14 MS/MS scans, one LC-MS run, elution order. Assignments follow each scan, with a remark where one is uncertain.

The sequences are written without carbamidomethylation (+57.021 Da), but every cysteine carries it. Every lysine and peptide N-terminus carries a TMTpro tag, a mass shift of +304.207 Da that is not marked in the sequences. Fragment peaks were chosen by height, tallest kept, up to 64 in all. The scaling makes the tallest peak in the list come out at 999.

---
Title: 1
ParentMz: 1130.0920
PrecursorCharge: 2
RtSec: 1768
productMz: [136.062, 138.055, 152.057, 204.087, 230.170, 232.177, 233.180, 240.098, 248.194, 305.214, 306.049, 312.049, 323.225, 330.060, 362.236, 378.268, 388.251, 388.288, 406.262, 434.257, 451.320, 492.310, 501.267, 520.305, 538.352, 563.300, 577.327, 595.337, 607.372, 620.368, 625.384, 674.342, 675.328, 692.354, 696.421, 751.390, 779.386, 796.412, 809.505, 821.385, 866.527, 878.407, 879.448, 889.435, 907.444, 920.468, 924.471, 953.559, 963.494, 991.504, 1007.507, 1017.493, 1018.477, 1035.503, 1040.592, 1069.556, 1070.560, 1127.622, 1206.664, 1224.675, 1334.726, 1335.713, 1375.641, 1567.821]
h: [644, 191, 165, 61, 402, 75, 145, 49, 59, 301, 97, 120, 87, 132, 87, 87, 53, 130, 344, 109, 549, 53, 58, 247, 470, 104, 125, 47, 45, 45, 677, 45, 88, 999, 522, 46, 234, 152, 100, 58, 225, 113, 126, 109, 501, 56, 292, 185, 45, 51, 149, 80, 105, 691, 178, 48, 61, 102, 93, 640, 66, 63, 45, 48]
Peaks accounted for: 451.320 is y1, 538.352 is y2, 625.384 is y3, 1567.821 is y10, 434.257 is b1, 563.300 is b2, 607.372 is y3-H2O, 1334.726 is y7-H2O, 1335.713 is y7-NH3, 406.262 is a1, 305.214 is cleaved tag
Proposed peptides: {"EEESAGGT[Phospho]KGSSK": "likely", "EEESAGGTKGS[Phospho]SK": "unlikely", "EEES[Phospho]AGGTKGSSK": "unlikely"}
Localization is not certain.

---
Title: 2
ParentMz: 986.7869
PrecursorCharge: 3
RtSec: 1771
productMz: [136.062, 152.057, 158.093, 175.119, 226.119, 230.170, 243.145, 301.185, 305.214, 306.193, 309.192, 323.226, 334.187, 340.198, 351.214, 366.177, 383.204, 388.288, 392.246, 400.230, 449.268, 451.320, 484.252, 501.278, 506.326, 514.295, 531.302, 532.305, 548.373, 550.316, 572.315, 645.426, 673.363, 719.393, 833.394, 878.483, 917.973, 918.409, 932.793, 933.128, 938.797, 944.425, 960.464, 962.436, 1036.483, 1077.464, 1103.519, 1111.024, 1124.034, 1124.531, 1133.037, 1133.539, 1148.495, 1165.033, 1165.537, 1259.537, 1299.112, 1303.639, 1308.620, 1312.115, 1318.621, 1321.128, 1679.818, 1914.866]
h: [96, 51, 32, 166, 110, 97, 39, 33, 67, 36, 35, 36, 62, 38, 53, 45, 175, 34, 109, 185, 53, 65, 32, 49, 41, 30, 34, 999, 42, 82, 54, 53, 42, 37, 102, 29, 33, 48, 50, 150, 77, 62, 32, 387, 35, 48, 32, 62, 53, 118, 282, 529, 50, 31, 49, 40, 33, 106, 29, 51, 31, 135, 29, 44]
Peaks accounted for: 175.119 is y1, 400.230 is y3, 501.278 is y4, 572.315 is y5, 673.363 is y6, 833.394 is y7, 962.436 is y8, 1077.464 is y9, 1148.495 is y10, 1165.033 is y21(2+), 392.246 is b1, 449.268 is b2, 158.093 is y1-NH3, 383.204 is y3-NH3, 484.252 is y4-NH3, 944.425 is y8-H2O, 1259.537 is y11-NH3, 1914.866 is y18-CH4SO, 1133.037 is y21-CH4SO(2+), 532.305 is b3-H3PO4, 1303.639 is b10-NH3, 719.393 is b12-H3PO4(2+), 226.119 is int(PQ), 351.214 is int(PPR), 305.214 is cleaved tag, 1133.539 is y21-CH4SO(2+) 13C, 1165.537 is y21(2+) 13C
Proposed peptides: {"SGT[Phospho]PPRPGSVTNM[Oxidation]QADECTATPQR": "possible", "SGTPPRPGS[Phospho]VTNM[Oxidation]QADECTATPQR": "unlikely", "SGTPPRPGSVT[Phospho]NM[Oxidation]QADECTATPQR": "unlikely"}
Localization is not certain.

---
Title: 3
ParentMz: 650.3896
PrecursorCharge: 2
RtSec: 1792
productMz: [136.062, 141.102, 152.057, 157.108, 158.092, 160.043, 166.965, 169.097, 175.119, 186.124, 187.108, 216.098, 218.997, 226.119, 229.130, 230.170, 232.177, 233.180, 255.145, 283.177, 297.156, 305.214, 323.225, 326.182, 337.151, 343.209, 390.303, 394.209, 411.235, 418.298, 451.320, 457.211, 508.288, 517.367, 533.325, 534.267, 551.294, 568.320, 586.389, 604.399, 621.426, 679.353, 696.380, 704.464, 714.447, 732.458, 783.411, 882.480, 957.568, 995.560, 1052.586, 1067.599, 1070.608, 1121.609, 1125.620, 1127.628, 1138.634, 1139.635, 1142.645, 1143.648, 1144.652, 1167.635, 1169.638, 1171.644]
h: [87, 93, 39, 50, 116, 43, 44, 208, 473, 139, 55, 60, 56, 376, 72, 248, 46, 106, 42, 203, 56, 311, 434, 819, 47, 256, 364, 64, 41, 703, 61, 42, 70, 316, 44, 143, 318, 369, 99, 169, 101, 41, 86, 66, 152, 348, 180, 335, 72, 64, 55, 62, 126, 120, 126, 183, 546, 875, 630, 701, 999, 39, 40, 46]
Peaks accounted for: 175.119 is y1, 343.209 is y3, 568.320 is y5, 696.380 is y6, 783.411 is y7, 882.480 is y8, 418.298 is b1, 517.367 is b2, 604.399 is b3, 732.458 is b4, 957.568 is b6, 157.108 is y1-H2O, 158.092 is y1-NH3, 229.130 is y2-NH3, 326.182 is y3-NH3, 551.294 is y5-NH3, 679.353 is y6-NH3, 586.389 is b3-H2O, 714.447 is b4-H2O, 390.303 is a1, 704.464 is a4, 297.156 is int(QPA), 394.209 is int(PQPA), 305.214 is cleaved tag
Proposed peptides: {"IVSQPQPAR": "confident"}

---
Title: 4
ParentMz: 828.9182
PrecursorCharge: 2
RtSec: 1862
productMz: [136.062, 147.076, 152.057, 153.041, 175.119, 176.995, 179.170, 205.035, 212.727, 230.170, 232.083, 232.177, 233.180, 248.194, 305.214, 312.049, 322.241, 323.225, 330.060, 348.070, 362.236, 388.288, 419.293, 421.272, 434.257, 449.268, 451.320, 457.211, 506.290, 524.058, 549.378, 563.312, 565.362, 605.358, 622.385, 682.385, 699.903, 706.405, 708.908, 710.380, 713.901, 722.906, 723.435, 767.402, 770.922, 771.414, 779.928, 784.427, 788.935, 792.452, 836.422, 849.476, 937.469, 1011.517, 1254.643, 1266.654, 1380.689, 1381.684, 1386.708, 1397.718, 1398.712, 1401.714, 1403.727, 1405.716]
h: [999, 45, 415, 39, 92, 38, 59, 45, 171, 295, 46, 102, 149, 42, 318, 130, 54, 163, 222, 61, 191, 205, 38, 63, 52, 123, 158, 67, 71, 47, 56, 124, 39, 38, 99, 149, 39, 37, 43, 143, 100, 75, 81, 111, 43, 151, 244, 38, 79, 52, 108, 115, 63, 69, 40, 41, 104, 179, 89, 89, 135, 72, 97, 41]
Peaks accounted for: 565.362 is y2, 622.385 is y3, 723.435 is y4, 362.236 is b1, 449.268 is b2, 506.290 is b3, 563.312 is b4, 710.380 is b5, 767.402 is b6, 605.358 is y3-NH3, 706.405 is y4-NH3, 792.452 is y5-H3PO4, 849.476 is y6-H3PO4, 836.422 is b7-H3PO4, 937.469 is b8-H3PO4, 713.901 is b10-H3PO4(2+), 421.272 is a2, 682.385 is a5, 779.928 is parent-H3PO4(2+), 305.214 is cleaved tag
Proposed peptides: {"GSGGFGS[Phospho]TGKN": "confident"}

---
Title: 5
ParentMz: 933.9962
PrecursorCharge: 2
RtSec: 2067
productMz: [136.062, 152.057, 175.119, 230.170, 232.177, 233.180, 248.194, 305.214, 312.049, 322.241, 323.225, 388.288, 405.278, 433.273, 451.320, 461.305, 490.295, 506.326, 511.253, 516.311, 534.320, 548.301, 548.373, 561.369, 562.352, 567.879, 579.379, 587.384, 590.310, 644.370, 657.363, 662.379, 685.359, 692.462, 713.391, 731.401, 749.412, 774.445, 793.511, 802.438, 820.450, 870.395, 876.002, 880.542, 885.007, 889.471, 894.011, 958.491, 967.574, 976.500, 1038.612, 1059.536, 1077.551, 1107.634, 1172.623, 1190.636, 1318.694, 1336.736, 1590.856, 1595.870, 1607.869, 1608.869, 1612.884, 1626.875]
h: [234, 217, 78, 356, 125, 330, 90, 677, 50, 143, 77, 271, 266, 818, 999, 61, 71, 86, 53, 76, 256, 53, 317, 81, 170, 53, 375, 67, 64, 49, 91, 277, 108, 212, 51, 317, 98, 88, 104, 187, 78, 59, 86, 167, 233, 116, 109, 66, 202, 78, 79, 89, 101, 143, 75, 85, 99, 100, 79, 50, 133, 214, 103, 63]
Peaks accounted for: 451.320 is y1, 579.379 is y2, 692.462 is y3, 793.511 is y4, 880.542 is y5, 967.574 is y6, 1038.612 is y7, 433.273 is b1, 534.320 is b2, 662.379 is b3, 561.369 is y2-H2O, 562.352 is y2-NH3, 1107.634 is y8-H3PO4, 1336.736 is y10-H3PO4, 516.311 is b2-H2O, 644.370 is b3-H2O, 731.401 is b4-H3PO4, 802.438 is b5-H3PO4, 889.471 is b6-H3PO4, 976.500 is b7-H3PO4, 1077.551 is b8-H3PO4, 1190.636 is b9-H3PO4, 1318.694 is b10-H3PO4, 405.278 is a1, 506.326 is a2, 885.007 is parent-H3PO4(2+), 305.214 is cleaved tag
Proposed peptides: {"QTQS[Phospho]ASSTLQK": "likely", "QTQSAS[Phospho]STLQK": "unlikely"}
Localization is not certain.

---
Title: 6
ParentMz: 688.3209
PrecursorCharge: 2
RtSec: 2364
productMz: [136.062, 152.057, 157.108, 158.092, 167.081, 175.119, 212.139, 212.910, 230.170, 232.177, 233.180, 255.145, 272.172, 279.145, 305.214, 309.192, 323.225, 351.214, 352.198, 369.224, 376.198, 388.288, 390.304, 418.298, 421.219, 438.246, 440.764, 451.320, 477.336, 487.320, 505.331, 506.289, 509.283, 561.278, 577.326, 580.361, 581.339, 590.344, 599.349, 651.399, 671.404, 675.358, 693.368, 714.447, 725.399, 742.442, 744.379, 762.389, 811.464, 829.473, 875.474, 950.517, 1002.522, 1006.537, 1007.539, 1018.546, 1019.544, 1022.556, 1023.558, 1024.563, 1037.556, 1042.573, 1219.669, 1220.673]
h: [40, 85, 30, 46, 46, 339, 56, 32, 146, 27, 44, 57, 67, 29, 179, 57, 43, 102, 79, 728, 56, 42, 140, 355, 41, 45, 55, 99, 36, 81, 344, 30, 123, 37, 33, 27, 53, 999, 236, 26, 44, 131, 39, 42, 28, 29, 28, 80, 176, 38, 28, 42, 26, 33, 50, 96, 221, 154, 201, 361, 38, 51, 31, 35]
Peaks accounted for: 175.119 is y1, 272.172 is y2, 369.224 is y3, 418.298 is b1, 505.331 is b2, 157.108 is y1-H2O, 158.092 is y1-NH3, 255.145 is y2-NH3, 351.214 is y3-H2O, 352.198 is y3-NH3, 438.246 is y4-H3PO4, 509.283 is y5-H3PO4, 487.320 is b2-H2O, 671.404 is b4-H3PO4, 742.442 is b5-H3PO4, 390.304 is a1, 477.336 is a2, 305.214 is cleaved tag
Proposed peptides: {"LSPS[Phospho]AS[Phospho]PPR": "likely", "LS[Phospho]PSAS[Phospho]PPR": "unlikely"}
Localization is not certain.

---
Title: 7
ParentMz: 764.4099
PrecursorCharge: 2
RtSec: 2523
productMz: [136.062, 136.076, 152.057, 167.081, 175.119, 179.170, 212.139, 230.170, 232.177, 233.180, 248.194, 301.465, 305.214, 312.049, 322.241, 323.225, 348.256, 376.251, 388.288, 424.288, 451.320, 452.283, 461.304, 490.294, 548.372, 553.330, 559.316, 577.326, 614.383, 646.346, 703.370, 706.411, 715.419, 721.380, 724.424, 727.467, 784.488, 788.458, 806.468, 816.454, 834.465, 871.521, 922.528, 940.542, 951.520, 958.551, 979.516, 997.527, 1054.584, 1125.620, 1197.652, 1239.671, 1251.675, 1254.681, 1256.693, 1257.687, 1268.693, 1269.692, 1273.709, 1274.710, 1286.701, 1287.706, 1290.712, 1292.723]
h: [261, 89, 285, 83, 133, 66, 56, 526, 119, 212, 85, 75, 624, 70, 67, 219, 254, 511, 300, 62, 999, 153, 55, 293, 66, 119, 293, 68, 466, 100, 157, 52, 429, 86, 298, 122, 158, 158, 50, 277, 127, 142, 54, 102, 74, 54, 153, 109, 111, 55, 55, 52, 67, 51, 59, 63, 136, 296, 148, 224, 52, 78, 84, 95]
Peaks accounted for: 451.320 is y1, 614.383 is y2, 727.467 is y3, 784.488 is y4, 871.521 is y5, 376.251 is b1, 490.294 is b2, 940.542 is y6-H3PO4, 1054.584 is y7-H3PO4, 559.316 is b3-H3PO4, 646.346 is b4-H3PO4, 703.370 is b5-H3PO4, 816.454 is b6-H3PO4, 979.516 is b7-H3PO4, 348.256 is a1, 715.419 is parent-H3PO4(2+), 136.076 is immonium Y, 305.214 is cleaved tag
Proposed peptides: {"ANS[Phospho]SGLYK": "likely", "ANSS[Phospho]GLYK": "unlikely"}
Localization is not certain.

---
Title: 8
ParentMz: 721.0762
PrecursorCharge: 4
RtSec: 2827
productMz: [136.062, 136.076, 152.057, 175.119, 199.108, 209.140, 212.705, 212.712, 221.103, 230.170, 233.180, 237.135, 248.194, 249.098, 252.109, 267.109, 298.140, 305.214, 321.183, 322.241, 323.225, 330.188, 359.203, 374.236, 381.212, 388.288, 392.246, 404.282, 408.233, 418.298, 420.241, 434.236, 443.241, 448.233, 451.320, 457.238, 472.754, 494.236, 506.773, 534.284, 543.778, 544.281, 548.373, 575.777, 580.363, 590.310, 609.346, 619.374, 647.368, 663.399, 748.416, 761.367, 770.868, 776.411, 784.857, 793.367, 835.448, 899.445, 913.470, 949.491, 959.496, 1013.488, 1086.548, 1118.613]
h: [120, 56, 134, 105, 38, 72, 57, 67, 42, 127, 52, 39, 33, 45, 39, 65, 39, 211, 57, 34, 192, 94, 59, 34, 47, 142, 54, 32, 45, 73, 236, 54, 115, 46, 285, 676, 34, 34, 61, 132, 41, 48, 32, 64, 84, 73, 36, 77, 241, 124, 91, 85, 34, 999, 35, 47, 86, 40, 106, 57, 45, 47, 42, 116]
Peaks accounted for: -
Proposed peptides: not identified

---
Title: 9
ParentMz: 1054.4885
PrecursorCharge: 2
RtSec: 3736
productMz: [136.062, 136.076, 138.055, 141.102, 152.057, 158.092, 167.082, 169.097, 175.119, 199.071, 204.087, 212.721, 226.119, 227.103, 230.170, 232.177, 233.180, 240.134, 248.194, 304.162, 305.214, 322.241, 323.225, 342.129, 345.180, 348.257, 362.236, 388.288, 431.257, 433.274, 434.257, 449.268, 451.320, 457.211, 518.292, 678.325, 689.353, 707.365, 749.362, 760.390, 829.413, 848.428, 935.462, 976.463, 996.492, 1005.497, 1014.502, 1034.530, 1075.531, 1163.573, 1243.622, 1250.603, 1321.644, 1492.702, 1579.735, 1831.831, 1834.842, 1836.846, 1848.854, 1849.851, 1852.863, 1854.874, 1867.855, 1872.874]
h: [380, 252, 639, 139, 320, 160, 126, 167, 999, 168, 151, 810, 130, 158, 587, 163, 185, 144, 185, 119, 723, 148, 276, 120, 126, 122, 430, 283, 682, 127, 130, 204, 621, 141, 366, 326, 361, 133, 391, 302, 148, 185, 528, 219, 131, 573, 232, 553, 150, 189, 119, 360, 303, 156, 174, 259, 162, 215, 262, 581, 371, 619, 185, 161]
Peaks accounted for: 175.119 is y1, 304.162 is y2, 518.292 is y4, 678.325 is y5, 749.362 is y6, 848.428 is y7, 935.462 is y8, 1034.530 is y9, 1163.573 is y10, 1250.603 is y11, 1321.644 is y12, 1492.702 is y14, 1579.735 is y15, 362.236 is b1, 158.092 is y1-NH3, 431.257 is b2-H3PO4, 689.353 is b5-H3PO4, 760.390 is b6-H3PO4, 976.463 is b8-H3PO4, 1075.531 is b9-H3PO4, 1005.497 is parent-H3PO4(2+), 305.214 is cleaved tag
Proposed peptides: {"GS[Phospho]SGNASEVSVACLTER": "possible", "GSS[Phospho]GNASEVSVACLTER": "possible"}
Localization is not certain.

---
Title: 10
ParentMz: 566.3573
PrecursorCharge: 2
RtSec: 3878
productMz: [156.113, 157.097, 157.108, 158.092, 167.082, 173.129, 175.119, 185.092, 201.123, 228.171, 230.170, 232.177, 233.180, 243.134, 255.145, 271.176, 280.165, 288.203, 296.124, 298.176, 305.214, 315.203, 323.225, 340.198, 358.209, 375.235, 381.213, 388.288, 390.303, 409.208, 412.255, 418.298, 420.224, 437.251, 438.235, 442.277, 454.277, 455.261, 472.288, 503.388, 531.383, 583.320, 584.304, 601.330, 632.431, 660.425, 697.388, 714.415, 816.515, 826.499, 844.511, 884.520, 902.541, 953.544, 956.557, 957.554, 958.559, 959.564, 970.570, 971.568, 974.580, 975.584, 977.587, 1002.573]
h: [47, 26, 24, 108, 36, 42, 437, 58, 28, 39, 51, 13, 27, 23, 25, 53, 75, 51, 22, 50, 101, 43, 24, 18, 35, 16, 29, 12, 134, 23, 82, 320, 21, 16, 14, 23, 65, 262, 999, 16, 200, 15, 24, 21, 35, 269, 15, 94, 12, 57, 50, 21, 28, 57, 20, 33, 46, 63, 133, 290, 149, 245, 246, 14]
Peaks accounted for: 175.119 is y1, 375.235 is y3, 472.288 is y4, 601.330 is y5, 714.415 is y6, 418.298 is b1, 531.383 is b2, 660.425 is b3, 157.108 is y1-H2O, 158.092 is y1-NH3, 358.209 is y3-NH3, 454.277 is y4-H2O, 455.261 is y4-NH3, 583.320 is y5-H2O, 584.304 is y5-NH3, 697.388 is y6-NH3, 390.303 is a1, 503.388 is a2, 632.431 is a3, 173.129 is int(LS-CO), 201.123 is int(LS), 243.134 is int(LE), 280.165 is int(PLS-H2O), 298.176 is int(PLS), 305.214 is cleaved tag
Proposed peptides: {"LLEPLSR": "likely"}

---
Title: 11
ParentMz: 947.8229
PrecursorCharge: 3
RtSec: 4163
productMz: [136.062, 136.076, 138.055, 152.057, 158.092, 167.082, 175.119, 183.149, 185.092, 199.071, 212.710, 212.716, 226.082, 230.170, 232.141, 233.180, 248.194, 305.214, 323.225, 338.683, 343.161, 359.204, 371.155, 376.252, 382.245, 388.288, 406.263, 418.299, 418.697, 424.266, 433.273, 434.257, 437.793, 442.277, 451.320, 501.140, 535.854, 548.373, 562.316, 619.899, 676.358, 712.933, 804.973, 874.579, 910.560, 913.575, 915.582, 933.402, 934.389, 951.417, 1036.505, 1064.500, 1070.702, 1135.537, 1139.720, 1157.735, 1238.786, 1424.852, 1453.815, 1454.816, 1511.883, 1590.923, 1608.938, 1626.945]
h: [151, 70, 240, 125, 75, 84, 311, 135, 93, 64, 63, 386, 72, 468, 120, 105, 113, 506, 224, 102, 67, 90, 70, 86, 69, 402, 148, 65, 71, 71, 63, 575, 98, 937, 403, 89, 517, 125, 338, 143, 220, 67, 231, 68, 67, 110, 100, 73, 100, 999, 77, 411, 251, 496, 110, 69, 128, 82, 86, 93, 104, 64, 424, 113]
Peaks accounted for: 175.119 is y1, 232.141 is y2, 442.277 is y4, 874.579 is y5, 437.793 is y5(2+), 1070.702 is y7, 535.854 is y7(2+), 434.257 is b1, 562.316 is b2, 676.358 is b3, 951.417 is b5, 1064.500 is b6, 1135.537 is b7, 158.092 is y1-NH3, 424.266 is y4-H2O, 1139.720 is y8-H3PO4, 1238.786 is y9-H3PO4, 619.899 is y9-H3PO4(2+), 1424.852 is y11-H3PO4, 712.933 is y11-H3PO4(2+), 1511.883 is y12-H3PO4, 1608.938 is y13-H3PO4, 804.973 is y13-H3PO4(2+), 933.402 is b5-H2O, 934.389 is b5-NH3, 406.263 is a1, 1036.505 is a6, 167.082 is int(PS-H2O), 185.092 is int(PS), 371.155 is int(PSGE), 305.214 is cleaved tag
Proposed peptides: {"EQNCDLAPSGEVS[Phospho]PVKPLGR": "confident"}

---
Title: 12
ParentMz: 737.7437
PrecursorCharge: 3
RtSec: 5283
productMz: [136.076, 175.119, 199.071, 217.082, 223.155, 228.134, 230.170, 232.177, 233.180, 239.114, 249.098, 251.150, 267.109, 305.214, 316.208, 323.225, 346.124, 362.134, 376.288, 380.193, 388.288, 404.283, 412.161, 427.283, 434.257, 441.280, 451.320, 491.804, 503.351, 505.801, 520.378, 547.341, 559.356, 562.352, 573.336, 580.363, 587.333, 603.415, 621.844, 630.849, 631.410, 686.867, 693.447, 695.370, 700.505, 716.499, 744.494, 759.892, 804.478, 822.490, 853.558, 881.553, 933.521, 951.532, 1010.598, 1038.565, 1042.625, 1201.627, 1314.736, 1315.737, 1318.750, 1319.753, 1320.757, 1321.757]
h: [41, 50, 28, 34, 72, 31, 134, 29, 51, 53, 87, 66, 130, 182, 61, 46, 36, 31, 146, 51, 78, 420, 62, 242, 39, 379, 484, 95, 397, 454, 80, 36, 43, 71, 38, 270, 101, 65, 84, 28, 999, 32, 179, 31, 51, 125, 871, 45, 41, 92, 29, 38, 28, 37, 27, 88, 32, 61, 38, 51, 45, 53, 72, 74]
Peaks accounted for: 451.320 is y1, 580.363 is y2, 693.447 is y3, 822.490 is y4, 951.532 is y5, 1038.565 is y6, 1201.627 is y7, 404.283 is b1, 503.351 is b2, 631.410 is b3, 744.494 is b4, 881.553 is b5, 441.280 is b5(2+), 1010.598 is b6, 505.801 is b6(2+), 587.333 is b7(2+), 630.849 is b8(2+), 695.370 is b9(2+), 759.892 is b10(2+), 562.352 is y2-H2O, 804.478 is y4-H2O, 933.521 is y5-H2O, 621.844 is b8-H2O(2+), 376.288 is a1, 603.415 is a3, 716.499 is a4, 853.558 is a5, 199.071 is int(SE-H2O), 217.082 is int(SE), 223.155 is int(LH-CO), 228.134 is int(VQ), 239.114 is int(HE-CO), 249.098 is int(HE-H2O), 251.150 is int(LH), 267.109 is int(HE), 346.124 is int(SEE), 380.193 is int(LHE), 136.076 is immonium Y, 305.214 is cleaved tag
Proposed peptides: {"VVQLHEYSEELEK": "confident"}

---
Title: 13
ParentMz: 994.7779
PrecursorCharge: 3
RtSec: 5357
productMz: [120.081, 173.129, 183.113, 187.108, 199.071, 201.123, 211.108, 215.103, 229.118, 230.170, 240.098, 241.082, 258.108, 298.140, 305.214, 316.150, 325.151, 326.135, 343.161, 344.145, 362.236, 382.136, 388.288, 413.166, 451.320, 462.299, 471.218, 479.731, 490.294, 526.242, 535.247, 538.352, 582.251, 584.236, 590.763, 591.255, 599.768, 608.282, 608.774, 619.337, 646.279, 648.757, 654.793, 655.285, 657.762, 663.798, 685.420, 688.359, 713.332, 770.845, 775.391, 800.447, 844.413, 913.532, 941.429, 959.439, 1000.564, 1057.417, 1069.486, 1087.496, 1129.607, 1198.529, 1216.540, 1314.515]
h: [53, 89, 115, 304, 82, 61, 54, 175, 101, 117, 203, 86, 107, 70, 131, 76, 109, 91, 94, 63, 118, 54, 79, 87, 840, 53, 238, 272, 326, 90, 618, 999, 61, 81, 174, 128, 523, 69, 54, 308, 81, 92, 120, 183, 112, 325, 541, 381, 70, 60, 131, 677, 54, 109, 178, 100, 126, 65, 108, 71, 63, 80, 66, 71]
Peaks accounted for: 451.320 is y1, 538.352 is y2, 685.420 is y3, 800.447 is y4, 913.532 is y5, 1000.564 is y6, 1129.607 is y7, 362.236 is b1, 490.294 is b2, 619.337 is b3, 688.359 is b4-H3PO4, 775.391 is b5-H3PO4, 1057.417 is b7-H3PO4, 1314.515 is b9-H3PO4, 462.299 is a2, 173.129 is int(SI-CO), 183.113 is int(SI-H2O), 187.108 is int(VD-CO), 201.123 is int(SI), 211.108 is int(VE-H2O), 215.103 is int(VD), 229.118 is int(VE), 240.098 is int(QE-H2O), 258.108 is int(QE), 298.140 is int(VES-H2O), 316.150 is int(VES), 326.135 is int(DVE-H2O), 343.161 is int(QVD), 344.145 is int(DVE), 120.081 is immonium F, 305.214 is cleaved tag
Proposed peptides: {"GQES[Phospho]SS[Phospho]DQEQVDVESIDFSK": "likely", "GQESS[Phospho]S[Phospho]DQEQVDVESIDFSK": "unlikely"}
Localization is not certain.

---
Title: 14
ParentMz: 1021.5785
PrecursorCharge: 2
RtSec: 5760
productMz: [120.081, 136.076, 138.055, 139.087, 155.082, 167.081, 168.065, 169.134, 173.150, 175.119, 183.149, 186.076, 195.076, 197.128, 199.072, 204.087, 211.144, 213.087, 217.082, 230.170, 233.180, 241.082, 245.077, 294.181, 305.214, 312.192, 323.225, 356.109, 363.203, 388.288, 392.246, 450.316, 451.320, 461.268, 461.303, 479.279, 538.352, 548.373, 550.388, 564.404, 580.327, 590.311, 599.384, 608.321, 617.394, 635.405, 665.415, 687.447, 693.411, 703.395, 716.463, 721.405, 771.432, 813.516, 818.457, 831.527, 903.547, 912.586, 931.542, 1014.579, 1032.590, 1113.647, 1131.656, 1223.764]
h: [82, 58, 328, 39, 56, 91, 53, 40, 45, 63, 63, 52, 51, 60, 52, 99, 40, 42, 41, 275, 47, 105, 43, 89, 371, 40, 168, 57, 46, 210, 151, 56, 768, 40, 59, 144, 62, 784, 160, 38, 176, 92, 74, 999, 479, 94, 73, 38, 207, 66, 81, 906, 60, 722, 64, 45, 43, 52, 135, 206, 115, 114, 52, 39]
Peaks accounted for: 451.320 is y1, 548.373 is y2, 392.246 is b1, 479.279 is b2, 608.321 is b3, 721.405 is b4, 818.457 is b5, 931.542 is b6, 1032.590 is b7, 1131.656 is b8, 617.394 is y3-H3PO4, 716.463 is y4-H3PO4, 813.516 is y5-H3PO4, 912.586 is y6-H3PO4, 1223.764 is y9-H3PO4, 461.268 is b2-H2O, 590.311 is b3-H2O, 703.395 is b4-H2O, 1014.579 is b7-H2O, 1113.647 is b8-H2O, 580.327 is a3, 693.411 is a4, 903.547 is a6, 169.134 is int(VP-CO), 183.149 is int(LP-CO), 197.128 is int(VP), 199.072 is int(SE-H2O), 211.144 is int(LP), 217.082 is int(SE), 294.181 is int(PLT-H2O), 312.192 is int(PLT), 305.214 is cleaved tag
Proposed peptides: {"SSELPLTVPVS[Phospho]PK": "confident"}

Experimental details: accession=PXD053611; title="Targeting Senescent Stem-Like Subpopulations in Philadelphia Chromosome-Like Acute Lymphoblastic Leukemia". Sample from Mus musculus. The study looks for mechanisms of therapeutic escape in CRLF2-rearranged Ph-like acute lymphoblastic leukemia patient-derived xenografts treated in vivo with the JAK inhibitor ruxolitinib. Leukemia cells harvested at five treatment timepoints from two xenograft models were combined in one TMT16 phosphoproteomics pool. The pool was fractionated, and each run is one fraction. The sample: run type: fraction series; material: leukemia cells from xenograft; health: CRLF2-rearranged Ph-like B-cell acute lymphoblastic leukemia; treatment: ruxolitinib in vivo; extract: TiO2 phosphopeptide enrichment; mixed channels: ruxolitinib 0, 3, 7, 28, 56 days in two xenograft models; fraction: 15. Protease: trypsin. Acquisition details: instrument Q Exactive HF, fragmentation HCD.